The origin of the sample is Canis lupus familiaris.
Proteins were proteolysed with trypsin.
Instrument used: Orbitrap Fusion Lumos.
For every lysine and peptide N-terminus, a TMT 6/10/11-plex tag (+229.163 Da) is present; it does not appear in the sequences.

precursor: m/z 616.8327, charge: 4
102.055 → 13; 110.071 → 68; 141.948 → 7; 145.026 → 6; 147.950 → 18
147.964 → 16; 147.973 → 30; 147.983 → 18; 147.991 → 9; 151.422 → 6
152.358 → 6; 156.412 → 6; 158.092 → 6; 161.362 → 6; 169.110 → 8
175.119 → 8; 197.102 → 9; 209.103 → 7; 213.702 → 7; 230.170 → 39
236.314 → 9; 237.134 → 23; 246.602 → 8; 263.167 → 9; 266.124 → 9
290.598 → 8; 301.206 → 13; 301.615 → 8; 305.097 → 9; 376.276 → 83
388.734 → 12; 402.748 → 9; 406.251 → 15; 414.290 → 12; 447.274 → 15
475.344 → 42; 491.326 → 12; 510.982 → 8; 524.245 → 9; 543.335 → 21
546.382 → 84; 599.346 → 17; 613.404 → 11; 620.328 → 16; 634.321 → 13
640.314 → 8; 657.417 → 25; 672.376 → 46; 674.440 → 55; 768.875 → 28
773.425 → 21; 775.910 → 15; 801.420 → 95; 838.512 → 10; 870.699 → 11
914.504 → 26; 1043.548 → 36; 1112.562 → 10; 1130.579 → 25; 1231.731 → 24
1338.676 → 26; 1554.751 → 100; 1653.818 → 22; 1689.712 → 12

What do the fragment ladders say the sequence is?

The uncharged mass of the precursor at m/z 616.8327 (4+) is 2463.302 Da.

Starting from water plus a proton (19.018), the y series reads from the C-terminus:
y1 376.276: +357.258 = K(+229.16)
y2 475.344: +99.068 = V
y3 546.382: +71.038 = A
y4 674.440: +128.058 = Q
Last y -> MH+ (whole peptide): 1789.87 = an open gap

b ions read from the N-terminal end; the starting point is a proton (1.007):
b1 301.206: +300.199 = A with the terminal +229.16
b2 414.290: +113.084 = L/I
b3 543.335: +129.045 = E
b4 672.376: +129.041 = E
b5 801.420: +129.044 = E
b6 914.504: +113.084 = L/I
b7 1043.548: +129.044 = E
b8 1130.579: +87.031 = S
b10 1338.676: +208.097 = a gap that fits A + H (order open)
b12 1554.751: +216.075 = a gap that fits C + L/I, or D + T, or E + S (order open)
b13 1653.818: +99.067 = V

Between the cleavages of b 1653.818 and y 674.440, by the precursor mass: 137.06 = H

Sequence with mass gaps: ALEEELES[208.097 Da][216.075 Da]VHQAVK. L = Leu or Ile.

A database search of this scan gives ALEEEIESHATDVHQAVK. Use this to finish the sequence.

208.097: HA, 208.096 by calculation
216.075: TD, 216.075 by calculation
Whole peptide: calculated 2463.301 Da, measured 2463.302.

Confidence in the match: very high
Peak annotations:
imm E	102.055
imm H	110.071
int(HA)	209.103
tag ion	230.170
int(VH)	237.134
int(HQ)	266.124
b1	301.206
y1	376.276
y5++	406.251
b2	414.290
y6-NH3++	447.274
y2	475.344
b3	543.335
y3	546.382
y9++	599.346
b9++	634.321
b15+++	640.314
y4-NH3	657.417
b4	672.376
y4	674.440
b12-H2O++	768.875
a5	773.425
y12++	775.910
b5	801.420
b6	914.504
b7	1043.548
b8-H2O	1112.562
b8	1130.579
b10	1338.676
b12	1554.751
b13	1653.818